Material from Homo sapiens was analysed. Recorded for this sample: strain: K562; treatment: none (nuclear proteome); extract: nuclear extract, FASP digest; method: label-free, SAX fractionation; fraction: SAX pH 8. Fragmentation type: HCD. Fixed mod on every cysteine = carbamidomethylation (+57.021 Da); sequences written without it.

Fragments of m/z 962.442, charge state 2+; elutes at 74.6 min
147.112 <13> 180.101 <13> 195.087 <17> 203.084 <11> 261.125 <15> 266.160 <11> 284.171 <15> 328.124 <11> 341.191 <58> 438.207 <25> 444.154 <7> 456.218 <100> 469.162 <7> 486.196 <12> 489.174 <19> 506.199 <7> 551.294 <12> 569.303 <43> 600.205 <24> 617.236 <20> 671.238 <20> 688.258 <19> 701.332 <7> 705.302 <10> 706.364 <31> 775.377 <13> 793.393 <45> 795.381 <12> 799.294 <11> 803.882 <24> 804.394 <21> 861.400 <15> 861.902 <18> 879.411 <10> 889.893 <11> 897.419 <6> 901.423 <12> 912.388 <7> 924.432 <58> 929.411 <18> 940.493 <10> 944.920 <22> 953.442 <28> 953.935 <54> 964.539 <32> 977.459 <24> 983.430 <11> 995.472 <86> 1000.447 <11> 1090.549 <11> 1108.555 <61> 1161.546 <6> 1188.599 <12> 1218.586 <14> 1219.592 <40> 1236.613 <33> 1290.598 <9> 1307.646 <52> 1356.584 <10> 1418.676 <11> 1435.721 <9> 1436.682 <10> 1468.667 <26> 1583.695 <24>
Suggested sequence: MADGNQAQLAMSHLN[Deamidated]GHK [high]
Formula: C78H126N26O27S2
Calculated mass: 1922.8727 Da
Bond coverage: 16 of 17
Protein match: Polypyrimidine tract-binding protein 1 (PTBP1, P26599)
Stretches of unproven order: M1-A2
What each peak is: [(147.112, "y1"), (284.171, "y2"), (341.191, "y3"), (456.218, "y4"), (569.303, "y5"), (706.364, "y6"), (793.393, "y7"), (924.432, "y8"), (995.472, "y9"), (1108.555, "y10"), (1236.613, "y11"), (1307.646, "y12"), (1435.721, "y13"), (775.377, "y14++"), (803.882, "y15++"), (861.400, "y16++"), (203.084, "b2"), (489.174, "b5"), (617.236, "b6"), (929.411, "b9"), (1000.447, "b10"), (1468.667, "b14"), (1583.695, "b15"), (266.160, "y2-H2O"), (438.207, "y4-H2O"), (977.459, "y9-H2O"), (1090.549, "y10-H2O"), (1219.592, "y11-NH3"), (1418.676, "y13-NH3"), (795.381, "y15-NH3++"), (600.205, "b6-NH3"), (671.238, "b7-NH3"), (799.294, "b8-NH3"), (912.388, "b9-NH3"), (983.430, "b10-NH3"), (953.442, "parent-H2O++"), (953.935, "parent-NH3++"), (195.087, "internal GH"), (861.902, "y16++ 13C")]